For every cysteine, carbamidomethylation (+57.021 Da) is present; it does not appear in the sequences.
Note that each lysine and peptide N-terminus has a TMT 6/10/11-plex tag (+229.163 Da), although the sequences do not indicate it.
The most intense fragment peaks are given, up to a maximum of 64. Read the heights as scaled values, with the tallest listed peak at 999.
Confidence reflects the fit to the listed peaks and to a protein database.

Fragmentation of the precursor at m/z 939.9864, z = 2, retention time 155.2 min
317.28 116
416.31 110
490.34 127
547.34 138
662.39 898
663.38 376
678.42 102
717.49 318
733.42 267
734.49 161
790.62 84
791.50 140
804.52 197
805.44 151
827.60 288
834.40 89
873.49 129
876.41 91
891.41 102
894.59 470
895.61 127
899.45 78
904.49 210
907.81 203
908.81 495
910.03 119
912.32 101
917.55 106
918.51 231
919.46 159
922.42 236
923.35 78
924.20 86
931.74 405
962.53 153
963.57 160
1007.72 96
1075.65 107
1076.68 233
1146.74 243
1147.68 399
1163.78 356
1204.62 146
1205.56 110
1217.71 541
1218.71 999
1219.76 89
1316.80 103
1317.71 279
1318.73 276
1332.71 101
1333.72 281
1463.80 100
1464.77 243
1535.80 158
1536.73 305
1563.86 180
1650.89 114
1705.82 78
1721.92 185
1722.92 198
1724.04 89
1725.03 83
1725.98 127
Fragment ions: none made
Top hit: none found

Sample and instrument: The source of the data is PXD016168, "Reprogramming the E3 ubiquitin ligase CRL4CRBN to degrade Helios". Sample from Homo sapiens. The sample: run type: fraction series; strain: Jurkat; material: cells; health: T-cell acute lymphoblastic leukemia cell line; time: 4 hours; tmt channels: vehicle (DMSO) x3, ALV1 1 µM, ALV2 1 µM; fraction: 14. The enzyme used for digestion was trypsin. For these measurements the instrument was Orbitrap Fusion Lumos and fragmentation was done by CID. Fragments were measured at unit resolution, so match them within 0.5 m/z.